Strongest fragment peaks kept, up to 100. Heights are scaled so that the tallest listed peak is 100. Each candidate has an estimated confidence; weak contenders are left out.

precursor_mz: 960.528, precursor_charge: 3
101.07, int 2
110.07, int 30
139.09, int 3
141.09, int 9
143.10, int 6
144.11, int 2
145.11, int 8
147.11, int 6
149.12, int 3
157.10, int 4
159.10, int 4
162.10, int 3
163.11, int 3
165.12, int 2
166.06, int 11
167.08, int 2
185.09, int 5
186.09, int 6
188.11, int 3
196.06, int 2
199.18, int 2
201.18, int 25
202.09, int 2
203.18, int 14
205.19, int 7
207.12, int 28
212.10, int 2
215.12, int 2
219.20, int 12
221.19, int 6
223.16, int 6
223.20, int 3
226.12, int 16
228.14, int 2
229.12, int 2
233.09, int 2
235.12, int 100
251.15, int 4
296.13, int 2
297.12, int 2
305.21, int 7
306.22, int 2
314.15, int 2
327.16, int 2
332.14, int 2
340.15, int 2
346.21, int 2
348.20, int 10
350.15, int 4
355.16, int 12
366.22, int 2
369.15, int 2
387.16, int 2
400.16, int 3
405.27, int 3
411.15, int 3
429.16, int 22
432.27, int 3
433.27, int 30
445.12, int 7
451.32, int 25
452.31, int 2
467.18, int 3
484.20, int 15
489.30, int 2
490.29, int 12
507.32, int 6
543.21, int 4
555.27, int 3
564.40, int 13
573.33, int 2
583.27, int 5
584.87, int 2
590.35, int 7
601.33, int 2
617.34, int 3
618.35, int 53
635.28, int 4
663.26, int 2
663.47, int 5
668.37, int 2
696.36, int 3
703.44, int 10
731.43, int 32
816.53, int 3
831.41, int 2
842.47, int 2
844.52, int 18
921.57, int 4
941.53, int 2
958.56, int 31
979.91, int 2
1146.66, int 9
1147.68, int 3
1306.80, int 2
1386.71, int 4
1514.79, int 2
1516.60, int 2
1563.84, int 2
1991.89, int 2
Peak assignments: {"451.32": "y_1 +K[+304.2054]", "564.40": "y_2 +L", "663.47": "y_3 +V", "1146.66": "y_7", "433.27": "b_1 +[+304.2054]-Q", "490.29": "b_2 +G", "618.35": "b_3 +Q", "731.43": "b_4 +I", "844.52": "b_5 +I", "958.56": "b_6 +N", "1386.71": "b_10", "601.33": "b_3-NH3", "941.53": "b_6-NH3", "405.27": "a_1", "590.35": "a_3", "703.44": "a_4", "816.53": "a_5", "348.20": "internal-PHL", "350.15": "internal-DPH", "355.16": "internal-PQE", "387.16": "internal-QEE", "429.16": "internal-PSED", "484.20": "internal-PQEE", "583.27": "internal-PQEEV", "696.36": "internal-PQEEVL", "101.07": "immonium Q", "110.07": "immonium H", "305.21": "intact tag", "452.31": "y_1 iso1"}
Sequence: [+304.2054]-QGQIINPSEDPHLPQEEVLK[+304.2054]
Probability correct: 99%
Modified residues: an iTRAQ 8-plex tag on the N-terminus and an iTRAQ 8-plex tag on K20
Formula: C113[13C]14H207N33[15N]2O40
Monoisotopic mass: 2878.5650 Da
Intensity explained: 48%
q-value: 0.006
Protein: 2-oxoisovalerate dehydrogenase subunit alpha, mitochondrial (Bckdha, P11960)
Measured neutral mass: 2878.562 Da
Stretches of unproven order: P7-D10, P11-L13, P14-E17

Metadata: Taxonomy: Rattus rattus. Experimental condition: material: INS-1E insulinoma cells; strain: INS-1E. Proteins were cut into peptides with trypsin. The peptide ions were fragmented by HCD; the mass spectrometer was LTQ Orbitrap Velos.